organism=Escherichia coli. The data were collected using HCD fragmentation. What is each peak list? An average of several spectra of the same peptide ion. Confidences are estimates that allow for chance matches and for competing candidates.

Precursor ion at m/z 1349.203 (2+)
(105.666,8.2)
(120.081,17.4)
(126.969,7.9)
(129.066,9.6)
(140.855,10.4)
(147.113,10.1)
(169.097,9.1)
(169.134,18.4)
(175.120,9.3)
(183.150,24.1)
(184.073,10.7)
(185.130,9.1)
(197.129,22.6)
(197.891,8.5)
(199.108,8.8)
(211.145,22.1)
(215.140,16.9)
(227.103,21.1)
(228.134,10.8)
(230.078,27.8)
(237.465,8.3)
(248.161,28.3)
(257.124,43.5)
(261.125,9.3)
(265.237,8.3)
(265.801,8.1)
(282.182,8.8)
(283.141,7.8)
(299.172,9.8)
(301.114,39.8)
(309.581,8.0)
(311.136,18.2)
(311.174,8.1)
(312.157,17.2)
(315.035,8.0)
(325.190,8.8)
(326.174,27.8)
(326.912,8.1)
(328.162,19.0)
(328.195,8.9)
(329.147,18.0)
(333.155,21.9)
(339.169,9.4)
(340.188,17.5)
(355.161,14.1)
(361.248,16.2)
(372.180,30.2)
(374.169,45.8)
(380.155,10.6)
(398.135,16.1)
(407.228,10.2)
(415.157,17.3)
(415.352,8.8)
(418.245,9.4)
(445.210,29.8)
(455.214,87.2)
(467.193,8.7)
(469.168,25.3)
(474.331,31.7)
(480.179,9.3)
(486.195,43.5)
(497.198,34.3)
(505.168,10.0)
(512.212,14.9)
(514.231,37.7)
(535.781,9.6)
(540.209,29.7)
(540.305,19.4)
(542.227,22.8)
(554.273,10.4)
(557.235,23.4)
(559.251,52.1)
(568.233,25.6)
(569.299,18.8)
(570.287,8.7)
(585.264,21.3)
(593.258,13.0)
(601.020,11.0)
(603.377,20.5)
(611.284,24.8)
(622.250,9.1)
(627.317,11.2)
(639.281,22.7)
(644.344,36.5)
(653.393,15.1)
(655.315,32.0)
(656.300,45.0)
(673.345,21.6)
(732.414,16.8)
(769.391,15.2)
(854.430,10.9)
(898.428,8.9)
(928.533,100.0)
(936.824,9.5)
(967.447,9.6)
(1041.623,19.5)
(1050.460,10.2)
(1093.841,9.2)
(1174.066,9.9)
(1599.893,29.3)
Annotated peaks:
* 120.081 = Imm-F
* 147.113 = y(1)
* 248.161 = y(2)
* 257.124 = ANA internal
* 299.172 = ANL internal
* 301.114 = N(+0.98)NA internal
* 311.136 = b(3)-H2O
* 325.190 = NLP internal
* 326.174 = PVE internal
* 328.162 = ANAA internal
* 329.147 = b(3)
* 333.155 = FAN internal
* 340.188 = LPE internal
* 361.248 = y(3)
* 372.180 = EEL internal
* 374.169 = PEF internal
* 415.157 = N(+0.98)NAN internal
* 445.210 = PEFA internal
* 455.214 = PVEE internal
* 474.331 = y(4)
* 497.198 = b(5)-NH3
* 514.231 = b(5)
* 559.251 = PEFAN internal
* 568.233 = b(6)-NH3
* 585.264 = b(6)
* 603.377 = y(5)
* 639.281 = b(7)-NH3
* 656.300 = b(7)
* 732.414 = y(6)
* 769.391 = b(8)
* 898.428 = b(9)
* 928.533 = y(8)
* 967.447 = b(10)-H2O
* 1041.623 = y(9)
* 1599.893 = y(14)
Best match: VN(+0.98)NANAALESLPEFANLPVEELITK
Assignment confidence: about even
Other contenders: VNNAN(+0.98)AALESLPEFANLPVEELITK (less likely); VNN(+0.98)ANAALESLPEFANLPVEELITK (less likely)
Protein match: Superoxide dismutase [Mn] (sodA, P00448)
Location: 36-60
Organism: Escherichia coli